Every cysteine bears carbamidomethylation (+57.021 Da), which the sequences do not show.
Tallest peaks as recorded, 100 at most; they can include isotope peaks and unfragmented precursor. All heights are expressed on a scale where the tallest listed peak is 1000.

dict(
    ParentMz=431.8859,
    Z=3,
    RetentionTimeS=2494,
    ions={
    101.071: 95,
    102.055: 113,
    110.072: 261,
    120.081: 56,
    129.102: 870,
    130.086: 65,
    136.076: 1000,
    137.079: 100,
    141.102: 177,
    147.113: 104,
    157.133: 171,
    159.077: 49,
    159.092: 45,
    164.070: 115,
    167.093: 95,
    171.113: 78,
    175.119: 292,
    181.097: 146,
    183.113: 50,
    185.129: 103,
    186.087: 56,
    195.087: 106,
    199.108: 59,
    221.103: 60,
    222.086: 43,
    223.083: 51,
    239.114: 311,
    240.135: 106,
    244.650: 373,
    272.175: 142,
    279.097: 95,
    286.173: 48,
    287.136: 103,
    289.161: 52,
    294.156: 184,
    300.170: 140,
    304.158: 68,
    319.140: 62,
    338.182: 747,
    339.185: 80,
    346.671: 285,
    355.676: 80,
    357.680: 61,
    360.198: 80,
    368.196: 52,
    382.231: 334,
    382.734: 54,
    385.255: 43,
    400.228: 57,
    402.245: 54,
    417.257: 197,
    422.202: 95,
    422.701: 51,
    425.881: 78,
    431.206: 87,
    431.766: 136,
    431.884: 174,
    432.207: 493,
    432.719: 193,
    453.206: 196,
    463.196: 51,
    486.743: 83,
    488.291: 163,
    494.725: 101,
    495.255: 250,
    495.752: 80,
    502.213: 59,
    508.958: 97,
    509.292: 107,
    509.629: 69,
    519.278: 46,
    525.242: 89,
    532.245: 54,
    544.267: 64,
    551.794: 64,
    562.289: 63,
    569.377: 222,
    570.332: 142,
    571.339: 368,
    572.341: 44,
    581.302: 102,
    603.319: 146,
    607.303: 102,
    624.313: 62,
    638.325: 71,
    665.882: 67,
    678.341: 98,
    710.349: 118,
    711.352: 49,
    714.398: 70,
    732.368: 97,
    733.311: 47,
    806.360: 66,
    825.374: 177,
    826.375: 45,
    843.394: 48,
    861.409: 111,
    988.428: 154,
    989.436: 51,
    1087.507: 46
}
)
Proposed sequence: [Formyl]-YLKEEDANRK (85%)
Theoretical neutral mass: 1292.6361 Da | Intensity explained: 36% | Bonds covered: 8 of 9 | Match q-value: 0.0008 | Protein's organism: Mus musculus | Order not shown by the fragments: N8-R9
Fragment ions: 102.055 imm(E) | 129.102 y1-H2O | 130.086 y1-NH3 | 136.076 imm(Y) | 137.079 imm(Y) iso1 | 147.113 y1 | 164.070 a1 | 244.650 y4++ | 287.136 b2-H2O | 357.680 y6-H2O++ | 400.228 y3-NH3 | 417.257 y3 | 422.202 y7-H2O++ | 422.701 y7-H2O++ iso1 | 425.881 prec-H2O+++ | 431.884 prec+++ | 486.743 y8-NH3++ | 488.291 y4 | 495.255 y8++ | 495.752 y8++ iso1 | 502.213 internal-KEED | 544.267 b4-H2O | 551.794 y9++ | 562.289 b4 | 603.319 y5 | 732.368 y6 | 806.360 b6 | 843.394 y7-H2O | 861.409 y7

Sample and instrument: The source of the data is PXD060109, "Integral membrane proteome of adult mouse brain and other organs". The sample was obtained from Mus musculus. Conditions of this sample: genotype: wild type; material: forebrain; extract: integral membrane fraction (carbonate-extracted); time: adult. For digestion, trypsin was used.